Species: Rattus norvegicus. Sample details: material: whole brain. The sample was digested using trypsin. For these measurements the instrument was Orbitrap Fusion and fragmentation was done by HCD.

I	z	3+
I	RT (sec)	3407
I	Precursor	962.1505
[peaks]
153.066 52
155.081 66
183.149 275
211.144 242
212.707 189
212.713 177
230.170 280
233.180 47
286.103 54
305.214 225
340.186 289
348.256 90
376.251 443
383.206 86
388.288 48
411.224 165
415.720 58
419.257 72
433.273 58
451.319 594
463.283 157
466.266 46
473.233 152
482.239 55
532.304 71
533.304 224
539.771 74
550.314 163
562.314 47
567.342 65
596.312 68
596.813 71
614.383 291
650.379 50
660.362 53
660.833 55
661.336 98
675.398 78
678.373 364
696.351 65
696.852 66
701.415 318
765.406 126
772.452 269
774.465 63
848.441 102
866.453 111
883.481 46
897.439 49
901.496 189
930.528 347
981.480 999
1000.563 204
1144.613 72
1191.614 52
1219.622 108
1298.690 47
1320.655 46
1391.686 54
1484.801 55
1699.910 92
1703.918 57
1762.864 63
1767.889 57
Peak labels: 451.319 = y1; 614.383 = y2; 701.415 = y3; 772.452 = y4; 901.496 = y5; 1000.563 = y6; 1144.613 = y8; 376.251 = b1; 463.283 = b2; 550.314 = b3; 678.373 = b4; 765.406 = b5; 866.453 = b6; 981.480 = b7; 1191.614 = b9; 1320.655 = b10; 1391.686 = b11; 883.481 = y5-H2O; 1298.690 = y10-CH4SO; 532.304 = b3-H2O; 660.362 = b4-H2O; 848.441 = b6-H2O; 348.256 = a1; 650.379 = a4; 183.149 = int PL-CO; 211.144 = int PL; 340.186 = int PLE; 411.224 = int PLEA; 305.214 = tag ion
Putative IDs:
#1 (tmtpro)-ASSQSTDPLEAMAM(ox)GSVEASYK(tmtpro) - tentative, 50%
#2 (tmtpro)-ASSQSTDPLEAM(ox)AMGSVEASYK(tmtpro) - tentative, 40%
Observed mass: 2883.430 Da